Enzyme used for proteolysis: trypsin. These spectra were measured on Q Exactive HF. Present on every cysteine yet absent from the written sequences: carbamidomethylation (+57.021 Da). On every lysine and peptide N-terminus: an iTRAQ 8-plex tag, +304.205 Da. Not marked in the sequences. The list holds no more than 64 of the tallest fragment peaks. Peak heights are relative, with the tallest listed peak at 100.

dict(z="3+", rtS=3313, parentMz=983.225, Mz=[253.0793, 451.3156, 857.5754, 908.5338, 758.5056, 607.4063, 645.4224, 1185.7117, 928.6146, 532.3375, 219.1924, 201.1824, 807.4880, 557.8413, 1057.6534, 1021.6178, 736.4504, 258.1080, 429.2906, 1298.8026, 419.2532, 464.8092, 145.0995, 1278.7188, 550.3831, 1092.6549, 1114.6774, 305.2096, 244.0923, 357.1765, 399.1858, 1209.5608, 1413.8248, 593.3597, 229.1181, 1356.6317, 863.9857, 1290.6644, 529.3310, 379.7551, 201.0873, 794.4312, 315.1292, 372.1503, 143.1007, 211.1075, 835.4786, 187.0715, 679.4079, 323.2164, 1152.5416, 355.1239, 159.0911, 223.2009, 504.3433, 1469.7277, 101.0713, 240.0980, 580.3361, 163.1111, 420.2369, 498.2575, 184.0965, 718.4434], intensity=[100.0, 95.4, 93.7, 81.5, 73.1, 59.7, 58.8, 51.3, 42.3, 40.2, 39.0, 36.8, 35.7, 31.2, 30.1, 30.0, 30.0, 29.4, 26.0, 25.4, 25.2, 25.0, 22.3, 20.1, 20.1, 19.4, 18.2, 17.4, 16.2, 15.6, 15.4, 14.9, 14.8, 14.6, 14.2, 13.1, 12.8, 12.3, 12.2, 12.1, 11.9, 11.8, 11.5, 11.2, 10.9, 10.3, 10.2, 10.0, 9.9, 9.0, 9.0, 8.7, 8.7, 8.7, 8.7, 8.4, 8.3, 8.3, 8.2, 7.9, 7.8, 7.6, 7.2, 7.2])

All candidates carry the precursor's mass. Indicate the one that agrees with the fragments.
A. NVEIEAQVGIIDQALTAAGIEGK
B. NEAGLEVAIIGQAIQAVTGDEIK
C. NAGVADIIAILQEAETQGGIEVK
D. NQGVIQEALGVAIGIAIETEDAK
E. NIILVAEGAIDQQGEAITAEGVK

NIILVAEGAIDQQGEAITAEGVK, labeled E. Matches (b and y ions) = 3 for A, 2 for B, 3 for C, 3 for D and 20 for E.

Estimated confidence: 0.99
Matched peaks: 451.3156 = y1 +K | 550.3831 = y2 +V | 607.4063 = y3 +G | 736.4504 = y4 +E | 807.4880 = y5 +A | 908.5338 = y6 +T | 1021.6178 = y7 +I | 1092.6549 = y8 +A | 1278.7188 = y10 +GE | 419.2532 = b1 +N | 532.3375 = b2 +I | 645.4224 = b3 +I | 758.5056 = b4 +L | 857.5754 = b5 +V | 928.6146 = b6 +A | 1057.6534 = b7 +E | 1114.6774 = b8 +G | 1185.7117 = b9 +A | 1298.8026 = b10 +I | 1413.8248 = b11 +D | 718.4434 = y4-H2O | 504.3433 = a2 | 187.0715 = int(EG) | 201.0873 = int(AE) | 229.1181 = int(ID) | 240.0980 = int(AEG-H2O) | 244.0923 = int(DQ) | 258.1080 = int(AEG) | 315.1292 = int(QGE) | 357.1765 = int(IDQ) | 372.1503 = int(DQQ) | 101.0713 = Imm-Q | 305.2096 = whole tag